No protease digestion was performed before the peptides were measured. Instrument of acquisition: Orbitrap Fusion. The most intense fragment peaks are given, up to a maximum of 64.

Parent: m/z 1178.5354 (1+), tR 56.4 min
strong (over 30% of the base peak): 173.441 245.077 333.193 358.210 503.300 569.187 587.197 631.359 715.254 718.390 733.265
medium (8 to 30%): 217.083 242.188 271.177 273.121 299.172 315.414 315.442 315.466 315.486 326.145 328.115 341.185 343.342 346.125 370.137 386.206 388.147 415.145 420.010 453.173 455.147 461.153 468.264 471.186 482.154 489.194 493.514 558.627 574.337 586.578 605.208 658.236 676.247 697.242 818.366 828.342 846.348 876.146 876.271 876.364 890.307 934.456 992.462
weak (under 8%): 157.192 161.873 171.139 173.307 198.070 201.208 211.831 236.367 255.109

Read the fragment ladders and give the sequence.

At charge 1+, a precursor m/z of 1178.5354 gives a neutral mass of 1177.528 Da.

The y series goes from the C-terminus, and its starting value is water plus a proton (19.018):
y2 333.193: +314.175 = a mass that would fit K + W
y4 503.300: +170.107 = a mass that would fit A + V, or G + L/I
y5 574.337: +71.037 = A
y6 631.359: +57.022 = G
y7 718.390: +87.031 = S
y9 934.456: +216.066 = a mass that would fit D + T, or E + S
Last y ion to MH+: 244.08 = a mass that would fit D + E, or M(+15.99) + P

Starting from a proton (1.007), the b series reads from the N-terminus:
b2 245.077: +244.070 = a mass that would fit D + E, or M(+15.99) + P
b3 346.125: +101.048 = T
b4 461.153: +115.028 = D
b6 605.208: +144.055 = a mass that would fit G + S
b7 676.247: +71.039 = A
b8 733.265: +57.018 = G
b9 846.348: +113.083 = L/I
What is left from the last b ion to MH+ less water: 314.18 = a mass that would fit K + W

Result: (244.070 Da)TDSGAGL(314.175 Da), incomplete where a mass is shown. Read L as L or I.

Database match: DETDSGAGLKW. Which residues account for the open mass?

Gap 244.070 -> DE (244.070)
Gap 314.175 -> KW (314.174)
Its calculated mass is 1177.525 Da, and the precursor gives 1177.528.

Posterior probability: 0.99
Annotation: a2 217.083, internal LK 242.188, b2 245.077, internal SGAG 273.121, internal GAGL 299.172, y2 333.193, b3 346.125, b4 461.153, y4 503.300, y5 574.337, b6-H2O 587.197, b6 605.208, y6 631.359, b7-H2O 658.236, b7 676.247, b8-H2O 715.254, y7 718.390, b8 733.265, b9-H2O 828.342, b9 846.348, y9 934.456